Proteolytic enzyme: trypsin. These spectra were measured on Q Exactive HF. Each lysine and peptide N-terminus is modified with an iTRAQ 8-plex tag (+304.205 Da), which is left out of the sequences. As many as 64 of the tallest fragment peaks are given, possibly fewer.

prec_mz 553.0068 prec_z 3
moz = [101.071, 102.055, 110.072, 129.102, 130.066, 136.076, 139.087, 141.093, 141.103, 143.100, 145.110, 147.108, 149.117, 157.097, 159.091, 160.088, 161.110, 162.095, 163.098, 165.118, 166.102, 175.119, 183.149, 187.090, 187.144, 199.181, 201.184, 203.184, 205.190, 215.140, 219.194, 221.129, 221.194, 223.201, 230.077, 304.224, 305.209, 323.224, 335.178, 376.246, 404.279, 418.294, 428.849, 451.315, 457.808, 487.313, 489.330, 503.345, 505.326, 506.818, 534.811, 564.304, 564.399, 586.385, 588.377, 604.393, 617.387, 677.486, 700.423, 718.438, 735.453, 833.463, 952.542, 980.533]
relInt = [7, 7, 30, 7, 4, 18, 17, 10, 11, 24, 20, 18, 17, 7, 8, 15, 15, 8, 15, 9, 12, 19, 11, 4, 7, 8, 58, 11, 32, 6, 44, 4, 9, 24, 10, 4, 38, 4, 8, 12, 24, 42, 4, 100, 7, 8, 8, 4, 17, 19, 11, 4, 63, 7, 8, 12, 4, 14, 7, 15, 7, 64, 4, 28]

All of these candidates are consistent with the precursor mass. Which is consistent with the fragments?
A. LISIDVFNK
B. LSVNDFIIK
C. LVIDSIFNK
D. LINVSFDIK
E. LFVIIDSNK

Choice B (LSVNDFIIK).

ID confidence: 99%
What each peak is: intact tag 305.209 | b1 418.294 | y1 451.315 | b2-H2O 487.313 | b2 505.326 | y2 564.399 | b3-H2O 586.385 | b3 604.393 | y3 677.486 | b4-H2O 700.423 | b4 718.438 | b5 833.463 | a6 952.542 | b6 980.533